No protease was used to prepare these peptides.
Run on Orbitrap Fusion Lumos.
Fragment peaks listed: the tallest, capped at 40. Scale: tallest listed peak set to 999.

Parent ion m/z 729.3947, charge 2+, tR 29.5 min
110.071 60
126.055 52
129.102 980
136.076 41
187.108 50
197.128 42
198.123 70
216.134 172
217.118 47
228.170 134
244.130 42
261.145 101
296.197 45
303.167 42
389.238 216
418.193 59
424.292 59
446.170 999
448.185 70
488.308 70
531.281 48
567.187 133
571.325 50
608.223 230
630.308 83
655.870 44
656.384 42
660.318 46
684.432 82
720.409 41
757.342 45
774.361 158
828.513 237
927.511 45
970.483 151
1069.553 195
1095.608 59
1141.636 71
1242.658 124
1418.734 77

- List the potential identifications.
  SKSDIENPVVKIE
Match confidence: confident

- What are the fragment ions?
  389.24 = y3; 1069.55 = b10; 216.13 = b2; 774.36 = b7; 970.48 = b9; 1242.66 = y11; 261.15 = y2; 684.43 = y6; 198.12 = b2-H2O; 488.31 = y4; 418.19 = b4; 424.29 = int. PVVK; 531.28 = b5; 660.32 = b6; 927.51 = y8; 757.34 = b7-NH3; 296.20 = int. PVV; 655.87 = b12²⁺; 303.17 = b3

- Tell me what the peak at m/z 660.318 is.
  m/z 660.318 is identified as b6, representing the first 6 residues (SKSDIE), charge 1+.

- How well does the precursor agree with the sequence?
  With a calculated m/z of 729.3959, the error comes to -1.7 ppm.

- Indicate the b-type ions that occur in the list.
  b2, b3, b4, b5, b6, b7, b9, b10 and b12.